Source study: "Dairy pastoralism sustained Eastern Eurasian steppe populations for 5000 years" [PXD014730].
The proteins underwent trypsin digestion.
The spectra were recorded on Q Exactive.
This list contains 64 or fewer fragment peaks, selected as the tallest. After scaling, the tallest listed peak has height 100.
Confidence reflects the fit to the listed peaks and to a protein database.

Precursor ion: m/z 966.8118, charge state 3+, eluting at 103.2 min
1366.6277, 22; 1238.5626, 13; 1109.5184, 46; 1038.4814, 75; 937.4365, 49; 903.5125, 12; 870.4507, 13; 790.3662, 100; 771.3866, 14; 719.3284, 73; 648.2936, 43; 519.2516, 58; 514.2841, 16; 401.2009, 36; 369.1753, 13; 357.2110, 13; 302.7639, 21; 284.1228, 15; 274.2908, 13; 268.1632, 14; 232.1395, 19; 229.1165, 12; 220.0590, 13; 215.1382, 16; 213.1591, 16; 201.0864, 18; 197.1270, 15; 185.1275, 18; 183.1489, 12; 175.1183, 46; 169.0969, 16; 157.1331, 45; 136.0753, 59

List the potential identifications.
AITDLAEGVYDGLTLGAEATFAAEGTEGR - very strong

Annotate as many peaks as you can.
y1 175.12, y2 232.14, y5 519.25, y6 648.29, y7 719.33, y8 790.37, y9 937.44, y10 1038.48, y11 1109.52, y12 1238.56, y14 1366.63, b2 185.13, b4 401.20, b5 514.28, b8 771.39, b9 870.45, b3-H2O 268.16, a2 157.13, int IT-H2O 197.13, int AE 201.09, int IT 215.14, int DL 229.12, imm Y 136.08

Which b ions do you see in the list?
b2, b4, b5, b8 and b9.

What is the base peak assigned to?
m/z 790.3662 is y8: the last 8 residues (AAEGTEGR), charge 1+.

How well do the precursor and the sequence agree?
Expected m/z 966.8050; deviation +7.1 ppm.

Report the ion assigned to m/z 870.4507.
m/z 870.4507 is due to b9, that is, the first 9 residues (AITDLAEGV), charge 1+.